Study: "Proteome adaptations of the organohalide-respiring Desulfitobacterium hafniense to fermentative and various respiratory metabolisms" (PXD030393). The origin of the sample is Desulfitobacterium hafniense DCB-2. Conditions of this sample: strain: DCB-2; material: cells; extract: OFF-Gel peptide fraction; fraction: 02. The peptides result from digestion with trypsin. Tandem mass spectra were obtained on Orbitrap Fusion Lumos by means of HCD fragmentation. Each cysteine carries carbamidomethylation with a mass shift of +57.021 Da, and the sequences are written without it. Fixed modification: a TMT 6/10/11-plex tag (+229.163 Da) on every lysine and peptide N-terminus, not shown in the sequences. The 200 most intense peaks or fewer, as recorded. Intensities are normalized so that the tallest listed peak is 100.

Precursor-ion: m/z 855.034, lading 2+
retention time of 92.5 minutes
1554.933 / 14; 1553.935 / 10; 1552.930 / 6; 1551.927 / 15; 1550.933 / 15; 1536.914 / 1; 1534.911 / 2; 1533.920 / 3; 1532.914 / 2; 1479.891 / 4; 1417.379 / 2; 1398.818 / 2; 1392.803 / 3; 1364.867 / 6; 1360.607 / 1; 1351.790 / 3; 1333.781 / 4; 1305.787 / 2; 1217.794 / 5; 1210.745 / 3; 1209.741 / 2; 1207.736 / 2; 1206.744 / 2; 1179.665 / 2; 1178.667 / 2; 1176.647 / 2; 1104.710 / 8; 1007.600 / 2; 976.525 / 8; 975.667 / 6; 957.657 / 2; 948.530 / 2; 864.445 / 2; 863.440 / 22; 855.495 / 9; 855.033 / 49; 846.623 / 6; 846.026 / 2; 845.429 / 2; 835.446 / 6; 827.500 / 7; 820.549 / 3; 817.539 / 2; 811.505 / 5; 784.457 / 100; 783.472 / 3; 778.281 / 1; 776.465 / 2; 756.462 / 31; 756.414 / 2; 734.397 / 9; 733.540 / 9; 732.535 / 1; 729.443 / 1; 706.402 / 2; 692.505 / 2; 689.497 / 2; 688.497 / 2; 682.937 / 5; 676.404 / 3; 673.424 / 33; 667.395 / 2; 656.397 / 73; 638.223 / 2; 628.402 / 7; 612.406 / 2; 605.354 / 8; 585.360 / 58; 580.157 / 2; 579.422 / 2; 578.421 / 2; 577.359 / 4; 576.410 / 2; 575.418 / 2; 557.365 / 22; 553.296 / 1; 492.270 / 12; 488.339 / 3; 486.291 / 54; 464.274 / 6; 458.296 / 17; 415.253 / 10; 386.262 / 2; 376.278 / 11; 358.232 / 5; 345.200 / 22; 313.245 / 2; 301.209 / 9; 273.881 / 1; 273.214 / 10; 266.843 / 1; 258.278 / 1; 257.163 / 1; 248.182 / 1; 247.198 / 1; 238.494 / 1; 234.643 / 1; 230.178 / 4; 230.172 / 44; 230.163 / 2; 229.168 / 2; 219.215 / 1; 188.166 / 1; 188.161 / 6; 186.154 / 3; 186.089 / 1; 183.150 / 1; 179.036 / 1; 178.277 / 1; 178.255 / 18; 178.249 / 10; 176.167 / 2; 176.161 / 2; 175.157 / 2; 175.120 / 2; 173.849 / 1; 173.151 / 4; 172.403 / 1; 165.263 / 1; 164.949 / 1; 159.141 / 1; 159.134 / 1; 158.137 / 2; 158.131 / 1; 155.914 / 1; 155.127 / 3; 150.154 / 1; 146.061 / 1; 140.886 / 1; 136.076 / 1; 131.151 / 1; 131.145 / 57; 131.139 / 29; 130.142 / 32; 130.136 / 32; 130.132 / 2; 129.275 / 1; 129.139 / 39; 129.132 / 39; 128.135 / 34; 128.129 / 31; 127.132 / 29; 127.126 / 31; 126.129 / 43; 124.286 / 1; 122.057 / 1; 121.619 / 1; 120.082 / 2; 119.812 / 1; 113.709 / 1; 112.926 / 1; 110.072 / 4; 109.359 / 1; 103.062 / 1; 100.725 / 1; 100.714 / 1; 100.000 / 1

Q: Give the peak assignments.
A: 131.145 -> reporter ion, 855.033 -> p^2, 230.172 -> cleaved tag, 126.129 -> reporter ion, 129.139 -> reporter ion, 129.132 -> reporter ion, 128.135 -> reporter ion, 130.142 -> reporter ion, 130.136 -> reporter ion, 127.126 -> reporter ion, 128.129 -> reporter ion, 127.132 -> reporter ion, 131.139 -> reporter ion, 345.200 -> b1, 863.440 -> b5, 492.270 -> b2, 376.278 -> y1, 734.397 -> b4, 733.540 -> y2, 976.525 -> b6, 1104.710 -> y5, 605.354 -> b3, 846.623 -> y3, 835.446 -> a5, 464.274 -> a2, 975.667 -> y4, 1364.867 -> y7, 682.937 -> y7^2, 1217.794 -> y6, 577.359 -> a3, 1333.781 -> b7, 488.339 -> y4^2, 667.395 -> b7^2, 957.657 -> y4-18, 120.082 -> immonium F, 706.402 -> a4, 846.026 -> p-18^2, 948.530 -> a6, 130.132 -> reporter ion, 1305.787 -> a7, 864.445 -> b5 iso1, 845.429 -> b5-18, 131.151 -> reporter ion

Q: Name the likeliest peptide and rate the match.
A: DFLEEIKK
Confidence: firm